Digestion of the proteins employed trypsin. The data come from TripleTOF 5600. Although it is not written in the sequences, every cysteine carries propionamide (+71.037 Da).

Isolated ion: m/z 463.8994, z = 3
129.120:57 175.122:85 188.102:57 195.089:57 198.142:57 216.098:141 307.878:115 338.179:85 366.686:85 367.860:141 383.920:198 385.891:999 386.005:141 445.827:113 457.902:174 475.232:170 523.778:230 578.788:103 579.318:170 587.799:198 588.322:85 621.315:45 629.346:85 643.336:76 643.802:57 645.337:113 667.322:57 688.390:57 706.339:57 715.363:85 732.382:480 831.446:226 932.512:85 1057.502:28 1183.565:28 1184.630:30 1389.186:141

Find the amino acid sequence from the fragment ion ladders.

Precursor m/z 463.8994 at 3+ works out to 1388.676 Da neutral mass.

Reading the y ions from the C-terminus, with water plus a proton (19.018) as the start:
y1 175.122: +156.104 = R
y2 338.179: +163.057 = Y
y3 475.232: +137.053 = H
y4 588.322: +113.090 = L/I
y5 645.337: +57.015 = G
y6 732.382: +87.045 = S
y7 831.446: +99.064 = V
y8 932.512: +101.066 = T
MH+ minus the last y ion: 457.17 = a gap, not read here

These singly charged ions give only part of the sequence: (457.17 Da)TVSGLHYR. I and L are not distinguished.

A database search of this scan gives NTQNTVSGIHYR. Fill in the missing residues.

NTQN accounts for the 457.17 gap (calc. 457.192).
Whole peptide: calculated 1388.680 Da, measured 1388.676.

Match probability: 0.99
Assigned peaks: y1 175.122, a2 188.102, b2 216.098, y2 338.179, y6++ 366.686, precursor-H2O+++ 457.902, y3 475.232, y9++ 523.778, y10-H2O++ 578.788, y10++ 587.799, y4 588.322, y5 645.337, y6-NH3 715.363, y6 732.382, y7 831.446, y8 932.512